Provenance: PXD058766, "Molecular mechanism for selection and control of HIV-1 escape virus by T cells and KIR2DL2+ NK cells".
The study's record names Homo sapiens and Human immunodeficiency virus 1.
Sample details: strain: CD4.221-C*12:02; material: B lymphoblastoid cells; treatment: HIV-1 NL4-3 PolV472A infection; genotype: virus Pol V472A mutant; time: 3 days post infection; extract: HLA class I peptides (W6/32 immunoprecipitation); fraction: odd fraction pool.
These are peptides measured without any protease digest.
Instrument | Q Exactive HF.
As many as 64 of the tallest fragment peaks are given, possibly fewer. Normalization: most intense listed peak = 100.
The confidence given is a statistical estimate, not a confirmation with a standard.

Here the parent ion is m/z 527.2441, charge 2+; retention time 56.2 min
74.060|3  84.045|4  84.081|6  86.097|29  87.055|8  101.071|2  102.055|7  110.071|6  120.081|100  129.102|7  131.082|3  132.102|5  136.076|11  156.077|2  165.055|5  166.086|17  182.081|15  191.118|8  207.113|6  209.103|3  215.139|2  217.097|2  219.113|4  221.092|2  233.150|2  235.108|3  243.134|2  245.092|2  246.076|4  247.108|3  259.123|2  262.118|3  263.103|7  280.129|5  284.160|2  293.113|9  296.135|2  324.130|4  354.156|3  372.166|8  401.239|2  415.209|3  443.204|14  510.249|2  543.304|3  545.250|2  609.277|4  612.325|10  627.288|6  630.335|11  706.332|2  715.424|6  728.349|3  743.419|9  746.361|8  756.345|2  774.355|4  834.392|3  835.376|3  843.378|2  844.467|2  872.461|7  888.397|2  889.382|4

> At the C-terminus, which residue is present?
Phenylalanine, symbol F.

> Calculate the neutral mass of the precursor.
(m/z − 1.00728) × 2 = 1052.474 Da.

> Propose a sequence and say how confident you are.
FSHAPSFNF
Estimated probability: 0.99
Close rivals: none

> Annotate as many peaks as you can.
166.086 y1, 280.129 y2, 235.108 b2, 372.166 b3, 443.204 b4, 627.288 b6, 774.355 b7, 888.397 b8, 262.118 y2-18, 263.103 y2-17, 889.382 y8-17, 217.097 b2-18, 354.156 b3-18, 609.277 b6-18, 756.345 b7-18, 207.113 a2, 415.209 a4, 746.361 a7, 209.103 internal HA, 296.135 internal SHA, 87.055 immonium N, 110.071 immonium H, 120.081 immonium F